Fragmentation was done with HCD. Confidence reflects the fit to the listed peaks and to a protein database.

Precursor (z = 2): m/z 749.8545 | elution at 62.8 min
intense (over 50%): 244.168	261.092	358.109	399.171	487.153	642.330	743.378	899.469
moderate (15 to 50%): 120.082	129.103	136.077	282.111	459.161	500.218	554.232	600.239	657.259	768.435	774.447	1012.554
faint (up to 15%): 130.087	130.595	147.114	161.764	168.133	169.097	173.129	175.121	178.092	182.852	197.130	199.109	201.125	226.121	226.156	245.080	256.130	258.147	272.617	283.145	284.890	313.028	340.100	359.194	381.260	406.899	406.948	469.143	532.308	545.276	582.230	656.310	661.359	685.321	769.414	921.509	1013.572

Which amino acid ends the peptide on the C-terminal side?
K, that is, lysine.

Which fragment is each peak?
147.114 y1 +K | 244.168 y2 +P | 359.194 y3 +D | 545.276 y4 +W | 642.330 y5 +P | 743.378 y6 +T | 899.469 y8 +GV | 1012.554 y9 +I | 358.109 b3 +(pyro)-QDM | 487.153 b4 +E | 600.239 b5 +I | 657.259 b6 +G | 129.103 y1-H2O | 130.087 y1-NH3 | 226.156 y2-H2O | 340.100 b3-H2O | 469.143 b4-H2O | 582.230 b5-H2O | 459.161 a4 | 173.129 int(VT-CO) | 199.109 int(TP) | 201.125 int(VT) | 258.147 int(GVT) | 261.092 int(ME) | 399.171 int(PWD) | 500.218 int(TPWD)

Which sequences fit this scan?
(pyro)-QDMEIGVTPWDPK, probability 99%

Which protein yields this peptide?
G protein-activated inward rectifier potassium channel 4 (KCNJ5, P48544), residues 11 to 23.